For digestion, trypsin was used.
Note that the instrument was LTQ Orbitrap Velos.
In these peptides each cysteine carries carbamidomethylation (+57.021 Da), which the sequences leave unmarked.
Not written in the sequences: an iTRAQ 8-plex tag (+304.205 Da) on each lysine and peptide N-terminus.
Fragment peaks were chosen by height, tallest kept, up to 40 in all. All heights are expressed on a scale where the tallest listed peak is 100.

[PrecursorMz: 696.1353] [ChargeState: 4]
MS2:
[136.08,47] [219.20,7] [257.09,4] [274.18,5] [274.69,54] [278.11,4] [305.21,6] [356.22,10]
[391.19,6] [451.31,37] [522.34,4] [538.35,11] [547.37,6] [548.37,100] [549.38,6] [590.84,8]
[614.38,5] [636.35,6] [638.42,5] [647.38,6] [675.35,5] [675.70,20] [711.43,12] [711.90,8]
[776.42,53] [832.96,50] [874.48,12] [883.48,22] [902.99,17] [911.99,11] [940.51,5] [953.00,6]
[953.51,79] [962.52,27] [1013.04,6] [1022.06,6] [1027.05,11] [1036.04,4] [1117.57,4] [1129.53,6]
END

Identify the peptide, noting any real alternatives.
ATAPVVAEHIEEITGTFYPK
Est. probability: 99%

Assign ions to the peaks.
| m/z | ion |
|---|---|
| 136.08 | Y immonium |
| 274.69 | y2^2 |
| 305.21 | tag ion |
| 356.22 | y3^2 |
| 451.31 | y1 |
| 548.37 | y2 |
| 590.84 | b9^2 |
| 647.38 | b10^2 |
| 711.43 | y3 |
| 711.90 | b11^2 |
| 776.42 | b12^2 |
| 832.96 | b13^2 |
| 874.48 | b14-18^2 |
| 883.48 | b14^2 |
| 902.99 | b15-18^2 |
| 911.99 | b15^2 |
| 953.51 | b16-18^2 |
| 962.52 | b16^2 |
| 1027.05 | b17-18^2 |
| 1036.04 | b17^2 |
| 1117.57 | b18^2 |

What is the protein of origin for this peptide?
nitric oxide dioxygenase (PTTT1_LOCUS38723, A0A8J9X546), residues 15 to 34.

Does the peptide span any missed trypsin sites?
No.

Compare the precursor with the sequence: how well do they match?
Against the calculated m/z of 696.1375, the error is -3.2 ppm.

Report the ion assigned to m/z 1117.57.
You are looking at b18^2 at m/z 1117.57, which corresponds to the first 18 residues (ATAPVVAEHIEEITGTFY), charge 2+.